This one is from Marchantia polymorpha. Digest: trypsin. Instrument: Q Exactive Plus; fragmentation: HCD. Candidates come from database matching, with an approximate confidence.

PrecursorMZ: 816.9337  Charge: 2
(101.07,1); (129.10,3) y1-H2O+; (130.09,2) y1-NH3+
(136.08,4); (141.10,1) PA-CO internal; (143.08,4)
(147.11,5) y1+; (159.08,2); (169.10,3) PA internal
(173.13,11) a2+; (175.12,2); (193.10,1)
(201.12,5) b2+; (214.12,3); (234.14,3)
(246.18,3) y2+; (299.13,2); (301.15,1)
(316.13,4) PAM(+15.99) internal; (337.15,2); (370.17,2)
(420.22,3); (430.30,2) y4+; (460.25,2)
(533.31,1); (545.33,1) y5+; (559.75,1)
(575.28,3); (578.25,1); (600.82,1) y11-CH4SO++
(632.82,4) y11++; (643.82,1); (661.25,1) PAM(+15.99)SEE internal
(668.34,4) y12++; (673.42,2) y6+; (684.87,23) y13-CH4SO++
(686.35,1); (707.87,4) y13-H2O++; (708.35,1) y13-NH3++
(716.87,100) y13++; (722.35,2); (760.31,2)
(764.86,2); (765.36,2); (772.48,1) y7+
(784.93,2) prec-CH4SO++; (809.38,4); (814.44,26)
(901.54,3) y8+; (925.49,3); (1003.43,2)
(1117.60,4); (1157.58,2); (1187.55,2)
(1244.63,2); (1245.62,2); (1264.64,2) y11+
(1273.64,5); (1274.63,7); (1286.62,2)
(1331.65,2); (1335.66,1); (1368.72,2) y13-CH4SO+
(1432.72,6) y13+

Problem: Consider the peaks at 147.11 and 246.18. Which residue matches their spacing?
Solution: That is a gap of 99.07, so it matches valine (V) (residue mass 99.07).

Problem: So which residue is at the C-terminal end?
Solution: Lysine [K].

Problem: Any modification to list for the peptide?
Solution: Yes, report oxidation on M5.

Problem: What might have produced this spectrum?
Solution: TVPAM(+15.99)SEEVKDALVK [0.90]

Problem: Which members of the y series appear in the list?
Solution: y1, y2, y4, y5, y6, y7, y8, y11, y12 and y13.

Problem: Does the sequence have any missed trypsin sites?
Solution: 1 (after K10).

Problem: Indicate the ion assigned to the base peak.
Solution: m/z 716.87 is assigned as y13++, that is, the last 13 residues (PAMSEEVKDALVK), charge 2+.

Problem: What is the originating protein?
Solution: S1 motif domain-containing protein (AXG93_3384s1210, A0A176WEU9), residues 176 to 190.